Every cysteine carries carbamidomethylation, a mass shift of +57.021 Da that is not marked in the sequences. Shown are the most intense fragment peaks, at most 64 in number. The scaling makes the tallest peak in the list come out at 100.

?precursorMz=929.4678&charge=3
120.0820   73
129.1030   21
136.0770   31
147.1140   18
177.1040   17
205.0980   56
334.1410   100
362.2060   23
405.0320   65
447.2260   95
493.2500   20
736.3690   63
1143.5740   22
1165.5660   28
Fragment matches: 147.1140 = y1 +K | 362.2060 = y3 +TN | 493.2500 = y4 +M | 736.3690 = y7 +GSV | 1165.5660 = y11 | 205.0980 = b2 +GF | 334.1410 = b3 +E | 447.2260 = b4 +L | 129.1030 = y1-H2O | 177.1040 = a2 | 120.0820 = imm. F
Proposed peptide: GFELIPSENFTSLSVMQAVGSVMTNK (fairly confident, 90%)
Elemental formula: C122H196N30O40S2
Precursor mass error: +5.3 ppm
Share of listed intensity explained: 81%
Cleavages seen: 8 of 25
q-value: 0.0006
Precursor neutral mass: 2785.382 Da

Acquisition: The biological material was derived from Arabidopsis thaliana. Digestion protease: trypsin. Measurements were performed with Q Exactive as the instrument.